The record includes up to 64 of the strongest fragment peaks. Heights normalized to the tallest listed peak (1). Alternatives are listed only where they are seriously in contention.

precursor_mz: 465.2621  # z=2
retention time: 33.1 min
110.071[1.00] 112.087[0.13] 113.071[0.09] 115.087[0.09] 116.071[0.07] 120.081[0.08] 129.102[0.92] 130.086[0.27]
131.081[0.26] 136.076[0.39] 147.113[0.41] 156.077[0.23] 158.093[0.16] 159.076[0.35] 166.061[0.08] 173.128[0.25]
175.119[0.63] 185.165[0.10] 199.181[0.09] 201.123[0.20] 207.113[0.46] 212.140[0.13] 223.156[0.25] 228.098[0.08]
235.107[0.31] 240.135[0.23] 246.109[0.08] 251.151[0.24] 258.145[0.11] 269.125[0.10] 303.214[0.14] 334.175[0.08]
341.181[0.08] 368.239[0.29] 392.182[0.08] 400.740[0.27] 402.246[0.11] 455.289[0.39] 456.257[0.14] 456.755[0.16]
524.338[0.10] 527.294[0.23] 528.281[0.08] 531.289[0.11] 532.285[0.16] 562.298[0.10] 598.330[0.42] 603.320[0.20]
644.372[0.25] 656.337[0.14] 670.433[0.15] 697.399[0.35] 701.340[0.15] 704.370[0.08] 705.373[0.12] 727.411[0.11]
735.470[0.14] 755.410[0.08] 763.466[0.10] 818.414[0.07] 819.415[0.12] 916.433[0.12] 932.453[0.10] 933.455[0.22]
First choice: ERLEQVR [almost certain]
Calculated mass: 928.5090 Da
Neutral mass: 928.510 Da
Fragment assignments: y1 +R at 175.119 | y3 +QV at 402.246 | y4 +E at 531.289 | y5 +L at 644.372 | y6++ +R at 400.740 | b4 at 528.281 | b5 +Q at 656.337 | b6 +V at 755.410 | y1-NH3 at 158.093 | b2-NH3 at 269.125 | a6 at 727.411 | p-H2O++ at 456.257 | imm(R-NH3) at 112.087

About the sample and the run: The digest was prepared with trypsin. Tandem mass spectra were obtained on Orbitrap Exploris 480 by means of HCD fragmentation.